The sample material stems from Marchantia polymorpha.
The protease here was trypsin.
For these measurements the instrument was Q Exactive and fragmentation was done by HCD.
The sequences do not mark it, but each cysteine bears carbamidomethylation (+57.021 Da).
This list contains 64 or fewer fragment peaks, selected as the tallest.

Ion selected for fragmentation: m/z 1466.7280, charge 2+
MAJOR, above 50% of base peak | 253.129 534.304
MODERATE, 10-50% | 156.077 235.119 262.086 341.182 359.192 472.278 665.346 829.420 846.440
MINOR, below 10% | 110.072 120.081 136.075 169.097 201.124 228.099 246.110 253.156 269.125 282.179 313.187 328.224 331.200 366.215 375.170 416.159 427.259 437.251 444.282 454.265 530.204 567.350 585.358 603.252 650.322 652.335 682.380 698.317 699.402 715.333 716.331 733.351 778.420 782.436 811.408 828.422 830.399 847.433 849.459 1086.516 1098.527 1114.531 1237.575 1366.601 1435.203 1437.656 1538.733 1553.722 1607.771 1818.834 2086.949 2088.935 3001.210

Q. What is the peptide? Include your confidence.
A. GSTLIINM[Oxidation]PGNPNAVAECLDALMPALPH
Match confidence: 99%
Not ruled out: none

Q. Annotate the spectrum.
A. {"imm H": 110.072, "y1": 156.077, "int. PA": 169.097, "b3-H2O": 228.099, "y2-H2O": 235.119, "b3": 246.110, "y2": 253.129, "int. NM[Oxidation]": 262.086, "int. PGN": 269.125, "int. PAL": 282.179, "int. TLI": 328.224, "a4": 331.200, "b4-H2O": 341.182, "b4": 359.192, "y3": 366.215, "int. INM[Oxidation]": 375.170, "int. NM[Oxidation]PG": 416.159, "y4": 437.251, "a5": 444.282, "b5-H2O": 454.265, "b5": 472.278, "y5": 534.304, "b6-H2O": 567.350, "b6": 585.358, "y6": 665.346, "b7-NH3": 682.380, "b7": 699.402, "y7": 778.420, "b8-CH4SO": 782.436, "b8-H2O": 828.422, "b8-NH3": 829.420, "b8": 846.440, "y8": 849.459, "y15": 1607.771}

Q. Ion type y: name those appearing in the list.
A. y1, y2, y3, y4, y5, y6, y7, y8 and y15.

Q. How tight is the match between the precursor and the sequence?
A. Since the calculated m/z is 1466.7219, the error works out to +4.2 ppm.

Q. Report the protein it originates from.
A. Molybdopterin biosynthesis protein CNX1 (AXG93_4295s1190, A0A176WB58), residues 589 to 616; it is shared, with other genes numbering 1.